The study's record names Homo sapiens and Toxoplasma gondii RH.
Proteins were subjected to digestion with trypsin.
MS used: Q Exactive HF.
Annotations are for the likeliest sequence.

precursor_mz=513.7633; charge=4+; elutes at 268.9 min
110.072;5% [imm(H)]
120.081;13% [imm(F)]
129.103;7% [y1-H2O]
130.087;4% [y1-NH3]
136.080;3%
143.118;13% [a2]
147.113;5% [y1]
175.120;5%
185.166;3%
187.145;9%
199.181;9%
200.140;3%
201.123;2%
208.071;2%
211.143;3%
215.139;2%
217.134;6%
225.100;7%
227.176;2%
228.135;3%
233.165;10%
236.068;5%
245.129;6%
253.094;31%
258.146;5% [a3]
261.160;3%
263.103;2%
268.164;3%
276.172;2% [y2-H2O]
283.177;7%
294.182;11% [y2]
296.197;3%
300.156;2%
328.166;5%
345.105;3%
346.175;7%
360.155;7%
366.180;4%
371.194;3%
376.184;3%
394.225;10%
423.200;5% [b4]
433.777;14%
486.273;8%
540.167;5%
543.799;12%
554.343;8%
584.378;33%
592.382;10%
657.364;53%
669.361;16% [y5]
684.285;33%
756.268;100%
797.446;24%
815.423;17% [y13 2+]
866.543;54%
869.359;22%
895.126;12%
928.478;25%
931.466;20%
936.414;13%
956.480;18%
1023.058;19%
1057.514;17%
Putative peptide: GLDHPFTLNEMKDFLFK
ID confidence: 90%
Modifications: none
Calculated mass: 2051.0186 Da
Error: +2.7 ppm
Cleavages seen: 4 of 16
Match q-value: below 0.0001
Protein match: Putative transmembrane protein (BN1205_083770, B9QE60)
Neutral mass: 2051.024 Da
Order taken from the database: G1-H4, P5-K12, D13-L15